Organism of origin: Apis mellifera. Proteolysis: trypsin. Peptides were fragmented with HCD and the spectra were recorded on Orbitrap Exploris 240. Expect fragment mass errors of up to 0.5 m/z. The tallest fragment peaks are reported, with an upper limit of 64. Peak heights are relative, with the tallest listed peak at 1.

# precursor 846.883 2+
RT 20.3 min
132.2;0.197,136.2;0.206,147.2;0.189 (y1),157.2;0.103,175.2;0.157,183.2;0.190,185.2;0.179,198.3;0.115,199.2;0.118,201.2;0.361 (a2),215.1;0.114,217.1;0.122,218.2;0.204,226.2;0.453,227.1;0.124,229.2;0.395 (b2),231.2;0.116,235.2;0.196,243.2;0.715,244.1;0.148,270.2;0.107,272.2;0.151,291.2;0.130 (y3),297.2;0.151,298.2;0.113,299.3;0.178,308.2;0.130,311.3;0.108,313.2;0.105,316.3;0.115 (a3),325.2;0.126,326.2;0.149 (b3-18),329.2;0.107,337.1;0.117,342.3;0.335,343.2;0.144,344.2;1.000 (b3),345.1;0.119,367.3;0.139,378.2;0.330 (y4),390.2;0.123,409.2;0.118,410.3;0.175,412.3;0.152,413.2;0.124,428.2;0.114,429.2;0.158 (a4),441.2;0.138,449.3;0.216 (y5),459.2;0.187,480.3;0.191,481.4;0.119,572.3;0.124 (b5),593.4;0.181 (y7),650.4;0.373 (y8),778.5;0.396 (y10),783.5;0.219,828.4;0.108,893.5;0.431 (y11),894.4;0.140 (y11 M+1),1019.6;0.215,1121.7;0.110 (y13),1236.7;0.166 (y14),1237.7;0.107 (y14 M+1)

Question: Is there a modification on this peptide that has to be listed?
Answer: None.

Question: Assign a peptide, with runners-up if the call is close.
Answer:
#1 LDDLDDIDGAGGSASGSK - 0.99

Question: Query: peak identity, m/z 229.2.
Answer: Ion: b2. m/z: 229.2. Corresponds to the first 2 residues (LD), charge 1+.